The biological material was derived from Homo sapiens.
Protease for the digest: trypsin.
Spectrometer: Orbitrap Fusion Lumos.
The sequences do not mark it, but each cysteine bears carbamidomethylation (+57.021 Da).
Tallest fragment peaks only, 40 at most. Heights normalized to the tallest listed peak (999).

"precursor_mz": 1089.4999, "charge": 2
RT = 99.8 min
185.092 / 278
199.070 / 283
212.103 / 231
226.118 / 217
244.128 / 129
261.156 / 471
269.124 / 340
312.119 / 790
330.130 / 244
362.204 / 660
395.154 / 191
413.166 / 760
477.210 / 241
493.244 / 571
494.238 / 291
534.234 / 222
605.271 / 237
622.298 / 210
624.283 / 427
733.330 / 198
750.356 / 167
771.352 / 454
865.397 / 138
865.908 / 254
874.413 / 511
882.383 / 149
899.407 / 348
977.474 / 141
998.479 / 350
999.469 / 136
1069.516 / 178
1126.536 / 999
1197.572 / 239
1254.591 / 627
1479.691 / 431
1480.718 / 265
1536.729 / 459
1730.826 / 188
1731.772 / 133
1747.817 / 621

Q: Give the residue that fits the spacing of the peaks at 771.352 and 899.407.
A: Here the gap is 128.055, a match for glutamine (Q) with its residue mass of 128.059.

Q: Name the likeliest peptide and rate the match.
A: (+42.01)-ADTTPNGPQGAGAVQFMMTNK
How sure: 0.99

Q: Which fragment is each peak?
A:
261.156  y2
362.204  y3
493.244  y4
624.283  y5
771.352  y6
899.407  y7
998.479  y8
1069.516  y9
1126.536  y10
1197.572  y11
1254.591  y12
1479.691  y14
1536.729  y15
1747.817  y17
874.413  y17²⁺
330.130  b3
244.128  y2-NH3
882.383  y7-NH3
865.908  y17-NH3²⁺
312.119  b3-H2O
413.166  b4-H2O
212.103  PN internal
226.118  PQ internal
269.124  PNG internal
494.238  PNGPQ internal